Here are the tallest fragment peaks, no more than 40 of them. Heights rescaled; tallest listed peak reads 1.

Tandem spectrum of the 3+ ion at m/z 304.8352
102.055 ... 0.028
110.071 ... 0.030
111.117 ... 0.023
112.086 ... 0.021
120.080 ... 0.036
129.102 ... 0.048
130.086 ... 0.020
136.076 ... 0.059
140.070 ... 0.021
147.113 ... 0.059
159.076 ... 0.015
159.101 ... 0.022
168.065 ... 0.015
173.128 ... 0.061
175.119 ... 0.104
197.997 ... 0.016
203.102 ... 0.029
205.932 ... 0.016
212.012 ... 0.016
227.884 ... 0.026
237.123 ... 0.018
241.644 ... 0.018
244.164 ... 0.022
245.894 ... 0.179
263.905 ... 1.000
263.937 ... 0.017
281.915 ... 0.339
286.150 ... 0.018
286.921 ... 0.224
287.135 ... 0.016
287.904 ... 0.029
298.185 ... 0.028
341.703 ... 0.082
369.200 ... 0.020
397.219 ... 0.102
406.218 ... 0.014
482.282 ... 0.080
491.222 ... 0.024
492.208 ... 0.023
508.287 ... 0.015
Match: TESIIH[+57.0215]R
P(correct): 90%
Precursor error: +1.4 ppm
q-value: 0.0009
Protein match: Pigment epithelium-derived factor (SERPINF1, P36955)
Taxon: Homo sapiens
Assigned peaks: 175.12 -> y1 | 369.20 -> y2 | 482.28 -> y3 | 241.64 -> y3 2+ | 298.19 -> y4 2+ | 341.70 -> y5 2+ | 406.22 -> y6 2+ | 397.22 -> y6-H2O 2+ | 203.10 -> a2 | 102.06 -> immonium E | 110.07 -> immonium H | 112.09 -> immonium R-NH3

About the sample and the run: The biological material was derived from Homo sapiens. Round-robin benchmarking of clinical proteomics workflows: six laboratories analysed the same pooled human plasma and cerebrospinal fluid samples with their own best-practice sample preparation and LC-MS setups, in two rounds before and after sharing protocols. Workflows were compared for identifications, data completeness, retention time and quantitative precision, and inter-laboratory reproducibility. Digestion: trypsin. Fragmentation mode: HCD.